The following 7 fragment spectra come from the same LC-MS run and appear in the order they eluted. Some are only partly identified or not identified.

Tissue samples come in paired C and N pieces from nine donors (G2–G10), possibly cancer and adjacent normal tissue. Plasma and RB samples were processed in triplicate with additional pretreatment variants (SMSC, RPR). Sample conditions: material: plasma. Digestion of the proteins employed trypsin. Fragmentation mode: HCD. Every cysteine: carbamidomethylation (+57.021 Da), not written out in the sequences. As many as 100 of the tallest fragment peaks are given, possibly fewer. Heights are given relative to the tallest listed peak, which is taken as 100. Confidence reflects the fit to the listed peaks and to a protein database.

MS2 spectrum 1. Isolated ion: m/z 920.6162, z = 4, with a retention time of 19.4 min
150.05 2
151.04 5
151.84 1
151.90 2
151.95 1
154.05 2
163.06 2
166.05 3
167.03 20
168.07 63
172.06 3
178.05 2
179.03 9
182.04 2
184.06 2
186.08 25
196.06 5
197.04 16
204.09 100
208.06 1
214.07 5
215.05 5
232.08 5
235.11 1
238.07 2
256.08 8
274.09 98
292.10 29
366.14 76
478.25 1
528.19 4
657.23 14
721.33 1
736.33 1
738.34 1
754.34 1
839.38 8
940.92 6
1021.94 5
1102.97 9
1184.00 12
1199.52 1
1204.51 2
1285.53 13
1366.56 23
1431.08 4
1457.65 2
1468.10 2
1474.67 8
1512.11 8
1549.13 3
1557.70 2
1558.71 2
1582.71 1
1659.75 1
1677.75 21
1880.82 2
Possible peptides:
#1 YAEDKFN(+2204.77)ETTEK - fairly high, 90%
Calculated mass: 3678.4348 Da
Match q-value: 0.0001
Observed mass: 3678.436 Da
Peak identities: 204.09 (oxonium HexNAc); 274.09 (oxonium NeuAc-H2O); 366.14 (oxonium HexHexNAc); 168.07 (oxonium HexNAc-2H2O); 292.10 (oxonium NeuAc); 186.08 (oxonium HexNAc-H2O); 1677.75 (Y1); 657.23 (oxonium HexHexNAcNeuAc); 1184.00 (Y5^2+); 1102.97 (Y4^2+); 839.38 (Y1^2+); 1474.67 (Y0); 940.92 (Y2^2+); 1021.94 (Y3^2+); 528.19 (oxonium Hex2HexNAc); 1880.82 (Y2); 754.34 (b6); 1199.52 (b10); 736.33 (b6-H2O); 478.25 (y4); 235.11 (b2); 721.33 (y6)

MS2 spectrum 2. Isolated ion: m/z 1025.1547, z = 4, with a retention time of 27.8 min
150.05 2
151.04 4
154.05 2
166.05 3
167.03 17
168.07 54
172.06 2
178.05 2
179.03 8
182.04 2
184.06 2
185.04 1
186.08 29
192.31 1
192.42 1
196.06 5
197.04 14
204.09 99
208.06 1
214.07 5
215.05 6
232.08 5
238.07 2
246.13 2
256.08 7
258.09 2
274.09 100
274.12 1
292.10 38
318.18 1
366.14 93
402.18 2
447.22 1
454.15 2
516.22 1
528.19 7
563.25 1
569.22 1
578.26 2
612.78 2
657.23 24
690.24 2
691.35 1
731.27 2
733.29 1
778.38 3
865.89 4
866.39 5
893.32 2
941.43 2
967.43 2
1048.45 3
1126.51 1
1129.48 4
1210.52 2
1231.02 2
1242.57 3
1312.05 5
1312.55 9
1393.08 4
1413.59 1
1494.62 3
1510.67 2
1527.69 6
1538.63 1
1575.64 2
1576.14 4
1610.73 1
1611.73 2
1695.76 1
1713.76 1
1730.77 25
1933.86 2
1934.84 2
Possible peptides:
#1 CIQAN(+2569.90)YSLMENGK - fairly high, 90%
Calculated mass: 4096.5904 Da
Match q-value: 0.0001
Observed mass: 4096.590 Da
Peak identities: 274.09 (oxonium NeuAc-H2O); 204.09 (oxonium HexNAc); 366.14 (oxonium HexHexNAc); 168.07 (oxonium HexNAc-2H2O); 292.10 (oxonium NeuAc); 186.08 (oxonium HexNAc-H2O); 1730.77 (Y1); 657.23 (oxonium HexHexNAcNeuAc); 528.19 (oxonium Hex2HexNAc); 1527.69 (Y0); 866.39 (Y1^2+ isotope); 865.89 (Y1^2+); 1129.48 (Y4^2+); 778.38 (y7); 1048.45 (Y3^2+); 578.26 (y5); 1933.86 (Y2); 967.43 (Y2^2+); 246.13 (a2); 1210.52 (b10); 402.18 (b3); 941.43 (y8); 274.12 (b2); 1126.51 (y10); 447.22 (y4); 691.35 (y6); 318.18 (y3); 733.29 (b6-NH3)

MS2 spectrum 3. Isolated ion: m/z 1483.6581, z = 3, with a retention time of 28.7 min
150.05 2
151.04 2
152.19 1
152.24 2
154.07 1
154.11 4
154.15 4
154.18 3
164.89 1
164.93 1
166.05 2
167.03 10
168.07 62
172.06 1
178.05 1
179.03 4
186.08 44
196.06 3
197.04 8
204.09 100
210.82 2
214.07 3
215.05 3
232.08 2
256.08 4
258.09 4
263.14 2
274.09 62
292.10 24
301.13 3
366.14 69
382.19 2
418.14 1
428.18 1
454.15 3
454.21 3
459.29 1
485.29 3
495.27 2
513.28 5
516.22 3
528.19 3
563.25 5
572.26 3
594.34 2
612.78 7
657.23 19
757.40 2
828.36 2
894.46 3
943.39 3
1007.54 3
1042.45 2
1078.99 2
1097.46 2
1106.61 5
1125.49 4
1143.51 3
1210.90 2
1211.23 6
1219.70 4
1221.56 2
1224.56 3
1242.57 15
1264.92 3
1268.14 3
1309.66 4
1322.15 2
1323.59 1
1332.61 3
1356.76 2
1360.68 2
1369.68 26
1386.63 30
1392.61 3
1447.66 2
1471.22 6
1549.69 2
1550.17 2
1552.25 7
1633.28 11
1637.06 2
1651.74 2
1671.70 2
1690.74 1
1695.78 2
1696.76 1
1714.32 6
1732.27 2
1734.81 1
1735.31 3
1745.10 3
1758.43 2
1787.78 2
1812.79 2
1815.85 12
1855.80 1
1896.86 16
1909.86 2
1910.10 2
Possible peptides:
#1 VYIHPFHLVIHN(+1913.68)ESTCEQLAK - fairly high, 90%
Calculated mass: 4447.9510 Da
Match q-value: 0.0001
Observed mass: 4447.952 Da
Peak identities: 204.09 (oxonium HexNAc); 366.14 (oxonium HexHexNAc); 274.09 (oxonium NeuAc-H2O); 168.07 (oxonium HexNAc-2H2O); 186.08 (oxonium HexNAc-H2O); 1369.68 (Y1^2+); 292.10 (oxonium NeuAc); 657.23 (oxonium HexHexNAcNeuAc); 1633.28 (Y4^2+); 1552.25 (Y3^2+); 1471.22 (Y2^2+); 513.28 (b4); 1106.61 (b9); 1219.70 (b10); 485.29 (a4); 1007.54 (b8); 528.19 (oxonium Hex2HexNAc); 1268.14 (Y0^2+); 894.46 (b7); 594.34 (int. PFHLV); 263.14 (b2); 495.27 (b4-H2O); 1356.76 (b11); 757.40 (b6); 382.19 (int. HPF); 418.14 (int. CEQ); 459.29 (y4)

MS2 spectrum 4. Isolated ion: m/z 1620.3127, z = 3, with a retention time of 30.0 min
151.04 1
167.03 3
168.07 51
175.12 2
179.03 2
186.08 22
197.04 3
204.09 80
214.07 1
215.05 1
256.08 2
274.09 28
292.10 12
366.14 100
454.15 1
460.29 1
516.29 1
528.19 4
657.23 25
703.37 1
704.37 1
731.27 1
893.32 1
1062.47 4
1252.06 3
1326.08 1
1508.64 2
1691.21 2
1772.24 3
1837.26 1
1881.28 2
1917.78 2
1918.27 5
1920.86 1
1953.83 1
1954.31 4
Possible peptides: unknown
Observed mass: 4857.916 Da

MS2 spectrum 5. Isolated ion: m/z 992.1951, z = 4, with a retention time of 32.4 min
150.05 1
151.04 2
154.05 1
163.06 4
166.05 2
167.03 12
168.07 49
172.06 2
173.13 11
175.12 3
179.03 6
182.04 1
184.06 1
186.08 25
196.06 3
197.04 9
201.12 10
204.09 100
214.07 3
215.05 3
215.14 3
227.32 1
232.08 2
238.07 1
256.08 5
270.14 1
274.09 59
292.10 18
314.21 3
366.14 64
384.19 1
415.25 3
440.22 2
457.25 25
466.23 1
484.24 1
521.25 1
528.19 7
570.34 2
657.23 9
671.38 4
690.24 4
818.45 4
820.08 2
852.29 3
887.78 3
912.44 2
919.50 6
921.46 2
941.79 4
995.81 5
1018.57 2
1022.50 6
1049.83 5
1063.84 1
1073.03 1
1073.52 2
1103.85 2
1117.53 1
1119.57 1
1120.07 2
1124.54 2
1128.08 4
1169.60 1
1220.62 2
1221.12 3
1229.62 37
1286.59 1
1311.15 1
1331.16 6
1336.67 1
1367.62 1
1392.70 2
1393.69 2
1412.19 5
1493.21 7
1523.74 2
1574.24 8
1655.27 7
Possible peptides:
#1 TVLTPATNHMGN(+1710.60)VTFTIPANR - fairly high, 90%
Calculated mass: 3964.7505 Da
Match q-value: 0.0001
Observed mass: 3964.751 Da
Peak identities: 204.09 (oxonium HexNAc); 366.14 (oxonium HexHexNAc); 274.09 (oxonium NeuAc-H2O); 168.07 (oxonium HexNAc-2H2O); 1229.62 (Y1^2+); 457.25 (y4); 186.08 (oxonium HexNAc-H2O); 292.10 (oxonium NeuAc); 173.13 (a2); 201.12 (b2); 657.23 (oxonium HexHexNAcNeuAc); 1574.24 (Y5^2+); 528.19 (oxonium Hex2HexNAc); 1493.21 (Y4^2+); 1331.16 (Y2^2+); 919.50 (y8); 995.81 (Y4^3+); 1049.83 (Y5^3+); 1412.19 (Y3^2+); 941.79 (Y3^3+); 1128.08 (Y0^2+); 671.38 (y6); 818.45 (y7); 314.21 (b3); 415.25 (b4); 887.78 (Y2^3+); 215.14 (int. LT); 175.12 (y1); 570.34 (y5); 440.22 (y4-NH3); 912.44 (y17-NH3^2+); 1018.57 (y9); 820.08 (Y1^3+); 1336.67 (b13); 521.25 (int. PATNH); 270.14 (int. TPA); 384.19 (int. PATN)

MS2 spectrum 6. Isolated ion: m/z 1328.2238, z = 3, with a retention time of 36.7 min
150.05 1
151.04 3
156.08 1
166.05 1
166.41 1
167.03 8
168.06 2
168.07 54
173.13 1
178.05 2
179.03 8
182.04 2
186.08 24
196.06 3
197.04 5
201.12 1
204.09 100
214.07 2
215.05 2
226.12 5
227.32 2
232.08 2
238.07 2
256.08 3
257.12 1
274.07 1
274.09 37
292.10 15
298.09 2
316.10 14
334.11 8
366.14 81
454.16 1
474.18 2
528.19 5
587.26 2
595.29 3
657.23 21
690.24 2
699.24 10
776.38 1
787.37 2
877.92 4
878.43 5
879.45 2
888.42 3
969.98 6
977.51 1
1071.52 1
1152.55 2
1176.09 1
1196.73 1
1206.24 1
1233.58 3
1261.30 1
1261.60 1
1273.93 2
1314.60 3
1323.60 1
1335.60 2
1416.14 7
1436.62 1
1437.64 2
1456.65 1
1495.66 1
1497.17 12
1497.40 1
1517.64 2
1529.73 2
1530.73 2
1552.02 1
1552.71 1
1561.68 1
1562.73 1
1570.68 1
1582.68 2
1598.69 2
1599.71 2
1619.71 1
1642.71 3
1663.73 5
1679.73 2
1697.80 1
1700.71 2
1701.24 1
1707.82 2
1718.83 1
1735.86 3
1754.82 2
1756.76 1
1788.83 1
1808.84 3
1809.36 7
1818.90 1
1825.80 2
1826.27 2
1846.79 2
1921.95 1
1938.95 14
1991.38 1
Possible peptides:
#1 ALPQPQN(+2245.80)VTSLLGCTH via the M+1 peak - fairly high, 90%
Calculated mass: 3980.6713 Da
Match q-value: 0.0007
Observed mass: 3981.650 Da (M+1 peak)
Peak identities: 204.09 (oxonium HexNAc); 366.14 (oxonium HexHexNAc); 168.07 (oxonium HexNAc-2H2O); 274.09 (oxonium NeuAc-H2O); 186.08 (oxonium HexNAc-H2O); 657.23 (oxonium HexHexNAcNeuAc); 292.10 (oxonium NeuAc); 1938.95 (Y1); 969.98 (Y1^2+); 226.12 (int. PQ); 528.19 (oxonium Hex2HexNAc); 1233.58 (Y4^2+); 1735.86 (Y0); 888.42 (y8); 1314.60 (Y5^2+); 587.26 (y5); 474.18 (y4); 787.37 (y7); 1152.55 (Y3^2+); 257.12 (y2); 156.08 (y1); 776.38 (y14^2+); 201.12 (int. VT); 173.13 (int. VT-CO); 1071.52 (Y2^2+)

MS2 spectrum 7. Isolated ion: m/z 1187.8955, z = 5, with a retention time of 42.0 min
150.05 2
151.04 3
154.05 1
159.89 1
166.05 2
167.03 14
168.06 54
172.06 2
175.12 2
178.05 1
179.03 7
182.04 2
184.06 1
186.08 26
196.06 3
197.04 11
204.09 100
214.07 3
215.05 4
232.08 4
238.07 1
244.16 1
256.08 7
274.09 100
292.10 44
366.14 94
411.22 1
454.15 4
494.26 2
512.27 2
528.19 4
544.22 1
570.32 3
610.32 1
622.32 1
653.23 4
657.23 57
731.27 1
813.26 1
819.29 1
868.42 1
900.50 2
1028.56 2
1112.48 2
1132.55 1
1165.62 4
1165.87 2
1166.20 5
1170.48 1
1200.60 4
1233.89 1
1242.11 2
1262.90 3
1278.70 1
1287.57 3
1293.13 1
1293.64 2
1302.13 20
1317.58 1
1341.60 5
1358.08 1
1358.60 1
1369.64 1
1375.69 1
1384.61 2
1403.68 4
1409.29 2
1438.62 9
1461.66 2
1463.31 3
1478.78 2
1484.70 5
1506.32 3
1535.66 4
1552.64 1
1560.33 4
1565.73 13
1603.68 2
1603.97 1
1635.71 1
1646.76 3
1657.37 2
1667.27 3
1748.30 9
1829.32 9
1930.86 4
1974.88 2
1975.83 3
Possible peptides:
#1 FNLTETSEAEIHQSFQHLLR, glycosylated (about 3535 Da of glycan, composition uncertain) - fairly high, 90%
Observed mass: 5934.441 Da
Peak identities: 274.09 (oxonium NeuAc-H2O); 204.09 (oxonium HexNAc); 366.14 (oxonium HexHexNAc); 657.23 (oxonium HexHexNAcNeuAc); 168.06 (oxonium HexNAc-2H2O); 292.10 (oxonium NeuAc); 186.08 (oxonium HexNAc-H2O); 1302.13 (Y1^2+); 1565.73 (Y4^2+); 1484.70 (Y3^2+); 1403.68 (Y2^2+); 1200.60 (Y0^2+); 528.19 (oxonium Hex2HexNAc); 1165.62 (y9); 1646.76 (Y5^2+); 1028.56 (y8); 175.12 (y1); 900.50 (y7); 1478.78 (y12); 868.42 (Y1^3+); 1278.70 (y10)